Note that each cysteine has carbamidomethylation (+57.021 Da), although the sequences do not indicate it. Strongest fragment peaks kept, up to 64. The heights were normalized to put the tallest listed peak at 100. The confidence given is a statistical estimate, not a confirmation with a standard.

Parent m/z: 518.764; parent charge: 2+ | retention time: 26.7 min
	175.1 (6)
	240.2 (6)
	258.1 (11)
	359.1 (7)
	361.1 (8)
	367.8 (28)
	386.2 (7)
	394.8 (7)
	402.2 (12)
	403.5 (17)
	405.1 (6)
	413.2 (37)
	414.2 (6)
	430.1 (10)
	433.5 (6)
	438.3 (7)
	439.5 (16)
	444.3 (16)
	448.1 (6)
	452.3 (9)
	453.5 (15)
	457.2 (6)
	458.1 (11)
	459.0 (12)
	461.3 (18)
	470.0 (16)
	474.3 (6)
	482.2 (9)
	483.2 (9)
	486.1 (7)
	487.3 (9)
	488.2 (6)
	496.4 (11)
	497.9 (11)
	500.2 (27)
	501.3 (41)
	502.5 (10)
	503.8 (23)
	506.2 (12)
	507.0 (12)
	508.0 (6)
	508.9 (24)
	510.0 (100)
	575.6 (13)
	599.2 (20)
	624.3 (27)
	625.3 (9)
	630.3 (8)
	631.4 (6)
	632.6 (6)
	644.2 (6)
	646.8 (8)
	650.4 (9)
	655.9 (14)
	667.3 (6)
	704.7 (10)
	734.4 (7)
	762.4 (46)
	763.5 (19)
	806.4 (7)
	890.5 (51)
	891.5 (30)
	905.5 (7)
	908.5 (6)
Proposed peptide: (fo)-IRDWYQK, moderate, 75%
Precursor neutral mass: 1035.513 Da
Assignments:
ion	m/z
y3+	438.3
y4+	624.3
b3+	413.2
b4+	599.2
b5+	762.4
b6+	890.5
a5+	734.4
parent-H2O++	510.0
b3+ 13C	414.2
y4+ 13C	625.3
b5+ 13C	763.5
b6+ 13C	891.5

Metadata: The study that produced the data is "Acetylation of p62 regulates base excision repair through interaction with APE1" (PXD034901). Species of origin: Homo sapiens. Digestion: trypsin. The peptide ions were fragmented by CID; the mass spectrometer was LTQ Orbitrap Elite. Low-resolution MS/MS; allow 0.5 m/z on fragment masses.